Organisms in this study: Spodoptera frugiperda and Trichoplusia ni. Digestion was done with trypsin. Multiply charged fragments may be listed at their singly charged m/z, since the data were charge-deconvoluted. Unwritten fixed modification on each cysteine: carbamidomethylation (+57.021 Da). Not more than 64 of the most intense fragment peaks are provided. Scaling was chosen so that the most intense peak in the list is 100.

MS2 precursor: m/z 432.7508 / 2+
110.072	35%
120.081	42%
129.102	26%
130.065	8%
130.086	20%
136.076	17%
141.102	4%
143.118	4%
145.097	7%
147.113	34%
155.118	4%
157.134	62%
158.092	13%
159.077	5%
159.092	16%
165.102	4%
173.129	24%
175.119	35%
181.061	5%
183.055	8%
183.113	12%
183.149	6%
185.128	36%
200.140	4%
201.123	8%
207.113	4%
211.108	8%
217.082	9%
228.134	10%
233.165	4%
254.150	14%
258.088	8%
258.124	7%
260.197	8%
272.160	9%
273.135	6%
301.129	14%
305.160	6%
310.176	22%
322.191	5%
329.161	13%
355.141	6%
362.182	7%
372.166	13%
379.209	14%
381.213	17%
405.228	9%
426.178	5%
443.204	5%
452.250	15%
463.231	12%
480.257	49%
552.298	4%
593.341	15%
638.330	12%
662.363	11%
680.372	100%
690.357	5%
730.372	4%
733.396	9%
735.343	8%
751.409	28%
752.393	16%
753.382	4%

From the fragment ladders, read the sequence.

The precursor at m/z 432.7508, charge 2+, has a neutral mass of 863.487 Da.

The y ladder begins at 19.018 (water plus a proton) and is read from the C-terminus:
y1 175.119: +156.101 = R
y2 322.191: +147.072 = F
y3 379.209: +57.018 = G
y4 480.257: +101.048 = T
y5 593.341: +113.084 = L/I
y6 680.372: +87.031 = S
y7 751.409: +71.037 = A
Going from the last y ion to the whole peptide (MH+): 113.09 = L/I

Series: b; read from: N-terminus; start: a proton (1.007):
b2 185.128: +184.121 = maybe A + L/I; order not shown
b3 272.160: +87.032 = S

Record: peptide LASITGFR, matched; mass 863.487 Da, calculated. The masses do not tell L from I, so that choice is not read from the ladders.

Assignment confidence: 99%
Assignments:
120.081,imm F
157.134,a2
158.092,y1-NH3
159.077,int. AS
173.129,int. SI-CO
175.119,y1
183.113,int. SI-H2O
185.128,b2
201.123,int. SI
254.150,b3-H2O
272.160,b3
305.160,y2-NH3
322.191,y2
362.182,y3-NH3
379.209,y3
463.231,y4-NH3
480.257,y4
593.341,y5
662.363,y6-H2O
680.372,y6
733.396,y7-H2O
751.409,y7